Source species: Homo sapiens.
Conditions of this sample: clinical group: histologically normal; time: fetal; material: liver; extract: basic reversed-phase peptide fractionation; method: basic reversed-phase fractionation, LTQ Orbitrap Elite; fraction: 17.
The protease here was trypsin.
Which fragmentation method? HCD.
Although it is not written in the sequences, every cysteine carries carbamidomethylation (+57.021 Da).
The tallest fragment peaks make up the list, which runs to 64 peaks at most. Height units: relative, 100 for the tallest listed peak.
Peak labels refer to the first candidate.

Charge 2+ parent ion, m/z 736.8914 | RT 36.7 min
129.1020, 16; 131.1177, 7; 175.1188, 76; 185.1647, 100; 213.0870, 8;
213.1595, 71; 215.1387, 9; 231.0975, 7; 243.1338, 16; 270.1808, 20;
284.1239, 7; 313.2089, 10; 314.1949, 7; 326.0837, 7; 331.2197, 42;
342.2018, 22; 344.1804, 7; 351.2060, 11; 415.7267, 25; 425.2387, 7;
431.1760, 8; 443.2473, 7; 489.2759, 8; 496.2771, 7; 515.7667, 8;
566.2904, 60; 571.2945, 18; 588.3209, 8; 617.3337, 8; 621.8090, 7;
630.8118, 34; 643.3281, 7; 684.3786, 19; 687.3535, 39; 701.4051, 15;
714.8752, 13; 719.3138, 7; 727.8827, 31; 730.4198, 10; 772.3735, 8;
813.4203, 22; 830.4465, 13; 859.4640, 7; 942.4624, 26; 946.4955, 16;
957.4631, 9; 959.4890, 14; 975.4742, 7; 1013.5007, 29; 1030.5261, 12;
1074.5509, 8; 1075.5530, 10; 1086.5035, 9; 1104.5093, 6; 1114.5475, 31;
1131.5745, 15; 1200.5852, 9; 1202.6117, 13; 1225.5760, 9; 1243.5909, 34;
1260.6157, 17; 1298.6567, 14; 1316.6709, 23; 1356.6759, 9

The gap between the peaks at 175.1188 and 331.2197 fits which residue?
A residue mass of 156.1011, that of arginine (R), matches the observed gap of 156.1009.

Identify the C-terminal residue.
Arginine (R).

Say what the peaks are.
y1 at 175.1188; a2 at 185.1647; int ET-18 at 213.0870; b2 at 213.1595; int LE-28 at 215.1387; int ET at 231.0975; int LE at 243.1338; y2-18 at 313.2089; y2-17 at 314.1949; y2 at 331.2197; b3 at 342.2018; int LET at 344.1804; y6^2+ at 415.7267; b4-18 at 425.2387; int ETAE at 431.1760; b4 at 443.2473; b5-18 at 496.2771; y8^2+ at 515.7667; y9^2+ at 566.2904; y4-17 at 571.2945; y4 at 588.3209; y10-18^2+ at 621.8090; y10^2+ at 630.8118; b6 at 643.3281; y5-17 at 684.3786; y11^2+ at 687.3535; y5 at 701.4051; precursor-18^2+ at 727.8827; b7 at 772.3735; y6-17 at 813.4203; y6 at 830.4465; y7-17 at 942.4624; y7 at 959.4890; y8 at 1030.5261; y9-17 at 1114.5475; y9 at 1131.5745; y10-17 at 1243.5909; y10 at 1260.6157; b11 at 1298.6567; y11-17 at 1356.6759

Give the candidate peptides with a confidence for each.
VLETAEEIQERR
Confidence: 99%